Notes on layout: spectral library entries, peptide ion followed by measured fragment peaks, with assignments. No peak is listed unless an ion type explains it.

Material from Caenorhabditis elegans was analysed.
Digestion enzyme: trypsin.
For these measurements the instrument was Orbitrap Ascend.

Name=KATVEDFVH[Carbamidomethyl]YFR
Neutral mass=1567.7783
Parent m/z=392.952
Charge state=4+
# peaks
(102.055,17) [imm. E] (120.081,32) [imm. F] (158.092,5) [y_1-17] (175.119,22) [y_1] (182.129,6) [b_2-18] (183.113,8) [b_2-17] (200.139,29) [b_2] (227.066,5) [int(ED-18)]
(235.108,18) [int(DF-28)] (245.077,3) [int(ED)] (263.103,3) [int(DF)] (283.176,7) [b_3-18] (284.161,5) [b_3-17] (294.156,3) [int(VH[Carbamidomethyl])] (301.187,27) [b_3] (322.187,7) [y_2]
(340.169,33) [y_4^2+] (372.260,9) [a_4] (382.245,10) [b_4-18] (389.703,52) [y_5^2+] (400.255,36) [b_4] (441.224,3) [int(FVH[Carbamidomethyl])] (463.237,65) [y_6^2+] (485.250,14) [y_3]
(511.745,9) [y_7-18^2+] (512.238,12) [y_7-17^2+] (520.751,100) [y_7^2+] (529.298,3) [b_5] (556.251,3) [int(DFVH[Carbamidomethyl])] (576.267,91) [y_8-18^2+] (585.272,23) [y_8^2+] (644.326,3) [b_6]
(662.305,3) [y_4-17] (679.331,35) [y_4] (778.399,18) [y_5]
Conf.: 90%

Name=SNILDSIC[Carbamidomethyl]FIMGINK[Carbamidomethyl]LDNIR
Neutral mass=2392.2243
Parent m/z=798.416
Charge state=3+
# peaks
(120.081,13) [imm. F] (174.087,6) [a_2] (175.119,6) [y_1] (185.056,13) [b_2-17] (202.082,100) [b_2] (280.111,4) [int(C[Carbamidomethyl]F-28)] (287.172,5) [a_3] (298.139,7) [b_3-17]
(308.106,6) [int(C[Carbamidomethyl]F)] (315.166,38) [b_3] (316.149,3) [int(LDS)] (402.245,11) [y_3] (411.224,4) [b_4-17] (421.190,8) [int(IC[Carbamidomethyl]F)] (428.249,6) [b_4] (476.181,3) [int(DSIC[Carbamidomethyl])]
(517.272,8) [y_4] (550.315,3) [y_9^2+] (615.833,7) [y_10^2+] (630.360,9) [y_5] (672.375,5) [y_11^2+] (745.910,8) [y_12^2+] (792.741,4) [prec-17^3+] (815.480,5) [y_6]
(825.926,28) [y_13^2+] (882.469,10) [y_14^2+] (917.475,3) [y_15-17^2+] (925.984,24) [y_15^2+] (929.517,19) [y_7] (974.990,5) [y_16-17^2+] (983.498,61) [y_16^2+] (1031.030,4) [y_17-18^2+]
(1031.534,7) [y_17-17^2+] (1040.040,51) [y_17^2+] (1042.600,7) [y_8] (1096.582,13) [y_18^2+] (1099.621,37) [y_9] (1230.661,43) [y_10] (1343.747,16) [y_11] (1490.810,9) [y_12]
(1650.843,7) [y_13]
Conf.: 90%